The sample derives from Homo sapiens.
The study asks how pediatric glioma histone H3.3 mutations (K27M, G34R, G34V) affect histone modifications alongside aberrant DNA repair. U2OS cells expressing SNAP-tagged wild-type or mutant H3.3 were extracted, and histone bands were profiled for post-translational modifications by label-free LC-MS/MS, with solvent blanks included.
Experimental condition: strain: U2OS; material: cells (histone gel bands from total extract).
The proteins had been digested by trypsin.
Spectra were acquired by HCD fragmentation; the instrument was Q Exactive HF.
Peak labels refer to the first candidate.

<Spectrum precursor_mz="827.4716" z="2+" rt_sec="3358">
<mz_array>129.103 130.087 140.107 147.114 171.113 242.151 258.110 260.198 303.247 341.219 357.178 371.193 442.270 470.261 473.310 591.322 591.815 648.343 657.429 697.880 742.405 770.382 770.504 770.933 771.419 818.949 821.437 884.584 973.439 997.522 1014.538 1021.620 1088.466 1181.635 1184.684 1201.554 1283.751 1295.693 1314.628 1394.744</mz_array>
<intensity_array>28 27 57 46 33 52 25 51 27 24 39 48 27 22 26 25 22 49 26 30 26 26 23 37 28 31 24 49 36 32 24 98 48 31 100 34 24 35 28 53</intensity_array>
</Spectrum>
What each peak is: 147.114 is y1 +K | 260.198 is y2 +I | 473.310 is y4 +NV | 657.429 is y5 +K[+56.0262] | 1021.620 is y8 +HNL | 1184.684 is y9 +Y | 1283.751 is y10 +V | 770.933 is y13^2 +GAE | 171.113 is b2 +IG | 242.151 is b3 +A | 371.193 is b4 +E | 470.261 is b5 +V | 770.382 is b7 +YH | 997.522 is b9 +NL | 1181.635 is b10 +K[+56.0262] | 591.322 is b10^2 | 1295.693 is b11 +N | 648.343 is b11^2 | 1394.744 is b12 +V | 697.880 is b12^2 | 129.103 is y1-H2O | 130.087 is y1-NH3 | 442.270 is a5 | 818.949 is parent-NH3^2 | 258.110 is internal GAE | 357.178 is internal GAEV
Peptide: IGAEVYHNLK[+56.0262]NVIK
Reliability: strong, 90%
Modified residues: propionylation on K10; Chemical formula: C76H124N20O21; Monoisotopic mass: 1652.9250 Da; Error: +2.2 ppm; Share of listed intensity explained: 69%; Cleavages seen: 12 of 13; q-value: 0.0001; Protein: Alpha-enolase (ENO1, P06733); Location: 184-197; Organism: Homo sapiens; Observed mass: 1652.929 Da